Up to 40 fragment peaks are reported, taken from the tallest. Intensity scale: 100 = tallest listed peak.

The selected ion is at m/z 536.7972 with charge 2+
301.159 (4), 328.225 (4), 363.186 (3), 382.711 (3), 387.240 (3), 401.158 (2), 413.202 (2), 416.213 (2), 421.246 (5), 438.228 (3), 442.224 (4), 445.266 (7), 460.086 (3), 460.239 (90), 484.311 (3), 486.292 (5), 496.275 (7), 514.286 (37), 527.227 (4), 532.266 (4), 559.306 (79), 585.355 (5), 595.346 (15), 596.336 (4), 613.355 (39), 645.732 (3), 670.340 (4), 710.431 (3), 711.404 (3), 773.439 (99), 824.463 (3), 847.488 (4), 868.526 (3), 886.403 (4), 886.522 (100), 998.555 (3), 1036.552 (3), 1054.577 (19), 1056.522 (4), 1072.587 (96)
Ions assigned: internal LK(+86.04) at 328.225, y3+ at 363.186, internal VPTD at 413.202, y4-H2O+ at 442.224, y4+ at 460.239, a4+ at 486.292, b4-H2O+ at 496.275, b4+ at 514.286, y5+ at 559.306, a5+ at 585.355, b5-H2O+ at 595.346, b5+ at 613.355, y6+ at 773.439, y7+ at 886.522, precursor+ at 1072.587
Sequences that fit:
1. GELK(+86.04)VPTDK (90%)
Mods: hydroxyisobutyrylation on K4
Elemental formula: C47H81N11O17
Calculated monoisotopic mass: 1071.5812 Da
Mass error: -1.3 ppm
Share of listed intensity explained: 85%
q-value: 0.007
Measured neutral mass: 1071.580 Da
Cleavage: one end was not made by the enzyme

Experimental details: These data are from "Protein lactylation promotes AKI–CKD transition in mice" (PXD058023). Sample source (organism): Mus musculus. Sample conditions: material: kidney. Digestion enzyme: trypsin. The peptides were measured on timsTOF Pro. Fragments with a clear isotope pattern were recalculated as singly charged ions.